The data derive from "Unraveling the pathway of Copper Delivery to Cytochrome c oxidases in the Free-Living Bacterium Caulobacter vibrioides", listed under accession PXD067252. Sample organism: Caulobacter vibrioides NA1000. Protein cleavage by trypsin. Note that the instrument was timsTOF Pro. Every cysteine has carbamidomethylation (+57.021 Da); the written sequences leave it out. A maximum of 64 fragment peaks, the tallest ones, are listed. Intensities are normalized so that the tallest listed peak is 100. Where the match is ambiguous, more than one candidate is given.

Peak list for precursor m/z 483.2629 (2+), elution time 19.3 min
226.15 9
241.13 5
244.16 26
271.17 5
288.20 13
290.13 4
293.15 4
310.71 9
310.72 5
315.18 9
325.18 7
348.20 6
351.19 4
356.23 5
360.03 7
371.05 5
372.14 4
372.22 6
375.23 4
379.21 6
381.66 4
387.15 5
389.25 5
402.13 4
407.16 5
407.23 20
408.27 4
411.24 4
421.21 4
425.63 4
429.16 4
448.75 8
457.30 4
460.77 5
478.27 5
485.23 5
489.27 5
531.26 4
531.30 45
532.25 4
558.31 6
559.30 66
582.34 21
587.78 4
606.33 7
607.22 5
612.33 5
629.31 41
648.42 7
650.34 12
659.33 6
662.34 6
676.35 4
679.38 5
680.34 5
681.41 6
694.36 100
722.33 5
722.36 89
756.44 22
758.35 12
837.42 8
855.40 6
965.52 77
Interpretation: TRGPFYPK
ID confidence: 90%
Modified residues: none
Molecular formula: C46H68N12O11
Monoisotopic mass: 964.5131 Da
Precursor error: -1.9 ppm
Bonds covered: 3 of 7
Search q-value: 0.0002
Protein match: TonB-dependent receptor (CCNA_01021, A0A0H3C6A4)
Residues the ladder does not order: T1-G3, P4-F5, P7-K8
Marked peaks:
y2-H2O 226.15
b2-NH3 241.13
y2 244.16
b3 315.18
y3 407.23
a5 531.30
b5 559.30
a6 694.36
b6 722.36
p 965.52